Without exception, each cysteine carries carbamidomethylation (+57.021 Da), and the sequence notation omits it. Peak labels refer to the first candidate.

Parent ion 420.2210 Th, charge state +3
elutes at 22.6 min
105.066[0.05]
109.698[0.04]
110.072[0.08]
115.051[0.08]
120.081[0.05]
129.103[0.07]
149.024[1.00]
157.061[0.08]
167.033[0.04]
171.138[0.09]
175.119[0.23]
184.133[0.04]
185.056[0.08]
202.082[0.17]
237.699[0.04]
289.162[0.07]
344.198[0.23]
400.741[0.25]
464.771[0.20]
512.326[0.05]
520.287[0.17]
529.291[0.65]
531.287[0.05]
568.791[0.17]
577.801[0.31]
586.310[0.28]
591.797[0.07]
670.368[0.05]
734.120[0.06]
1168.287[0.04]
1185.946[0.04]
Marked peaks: 175.119 (y1 +R), 289.162 (y2 +N), 531.287 (y4 +EI), 344.198 (y5 2+ +R), 400.741 (y6 2+ +I), 464.771 (y7 2+ +Q), 529.291 (y8 2+ +E), 586.310 (y9 2+ +N), 202.082 (b2 +SN), 670.368 (y5-NH3), 520.287 (y8-H2O 2+), 577.801 (y9-NH3 2+), 185.056 (b2-NH3)
Matches:
1) SNEQIREINR: 0.99
Modifications: none | Monoisotopic mass: 1257.6426 Da | Precursor error: -1.1 ppm | Cleavages seen: 8 of 9 | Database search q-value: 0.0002 | Organism: Mus musculus

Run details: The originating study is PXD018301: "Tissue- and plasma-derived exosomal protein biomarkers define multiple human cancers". Species listed for the study: Homo sapiens and Mus musculus. Sample details: strain: AsPC-1 (pancreatic cancer cell line); material: exosomes from cell culture supernatant; extract: sequential ultracentrifugation, tryptic digest. Peptides were generated by digestion with trypsin. Fragmentation type: HCD.